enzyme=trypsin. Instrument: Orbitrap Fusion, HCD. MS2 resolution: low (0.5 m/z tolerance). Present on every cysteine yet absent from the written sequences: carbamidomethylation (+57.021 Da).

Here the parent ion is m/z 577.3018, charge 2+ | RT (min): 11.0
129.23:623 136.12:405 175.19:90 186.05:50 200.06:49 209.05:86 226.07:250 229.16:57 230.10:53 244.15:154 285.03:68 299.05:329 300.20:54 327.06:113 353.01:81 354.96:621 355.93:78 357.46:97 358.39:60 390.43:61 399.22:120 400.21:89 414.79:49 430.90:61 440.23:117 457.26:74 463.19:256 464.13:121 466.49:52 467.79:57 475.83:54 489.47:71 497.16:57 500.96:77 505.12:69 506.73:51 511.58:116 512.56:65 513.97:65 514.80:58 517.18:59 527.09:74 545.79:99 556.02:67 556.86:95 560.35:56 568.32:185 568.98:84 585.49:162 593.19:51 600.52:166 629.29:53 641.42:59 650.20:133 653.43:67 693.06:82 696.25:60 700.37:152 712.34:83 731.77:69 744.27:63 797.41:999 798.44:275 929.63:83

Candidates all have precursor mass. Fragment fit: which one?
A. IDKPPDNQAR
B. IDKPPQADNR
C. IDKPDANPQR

IDKPDANPQR, option C.

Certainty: near certain, 99%
What each peak is: 175.19 y1, 585.49 y5, 700.37 y6, 797.41 y7, 399.22 y7 2+, 463.19 y8 2+, 229.16 b2, 798.44 y7 iso1